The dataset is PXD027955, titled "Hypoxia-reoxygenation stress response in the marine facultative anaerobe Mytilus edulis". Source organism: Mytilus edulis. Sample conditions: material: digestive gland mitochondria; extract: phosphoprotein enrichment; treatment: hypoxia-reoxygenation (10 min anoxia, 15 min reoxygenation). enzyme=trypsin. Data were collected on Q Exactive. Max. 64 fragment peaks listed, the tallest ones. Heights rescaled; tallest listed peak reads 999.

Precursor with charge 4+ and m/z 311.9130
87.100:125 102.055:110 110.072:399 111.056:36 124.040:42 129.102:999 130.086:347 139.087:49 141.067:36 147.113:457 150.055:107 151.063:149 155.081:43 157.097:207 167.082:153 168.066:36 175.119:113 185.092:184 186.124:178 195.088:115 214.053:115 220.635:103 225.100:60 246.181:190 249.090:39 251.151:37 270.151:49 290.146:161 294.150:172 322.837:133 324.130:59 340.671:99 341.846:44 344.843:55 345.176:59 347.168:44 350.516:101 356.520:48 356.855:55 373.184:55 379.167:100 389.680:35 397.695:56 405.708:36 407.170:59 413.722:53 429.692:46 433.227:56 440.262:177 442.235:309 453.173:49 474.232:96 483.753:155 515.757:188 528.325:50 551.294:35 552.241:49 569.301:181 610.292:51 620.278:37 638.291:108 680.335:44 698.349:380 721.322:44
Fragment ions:
* 147.113 = y1
* 246.181 = y2
* 440.262 = y4
* 220.635 = y4++
* 569.301 = y5
* 698.349 = y6
* 413.722 = y7++
* 442.235 = y8++
* 515.757 = y9++
* 129.102 = y1-H2O
* 130.086 = y1-NH3
* 551.294 = y5-H2O
* 680.335 = y6-H2O
* 340.671 = y6-H2O++
* 433.227 = y8-H2O++
* 483.753 = y9-CH4SO++
* 324.130 = internal EGH
* 453.173 = internal EEGH
* 102.055 = immonium E
* 110.072 = immonium H
Match: ITM(ox)GKEEGHVK
Estimated probability: 0.99
Chemical formula: C52H89N15O18S | Share of listed intensity explained: 55% | Backbone bonds with an ion: 8 of 10 | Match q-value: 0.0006 | Species: Mytilus edulis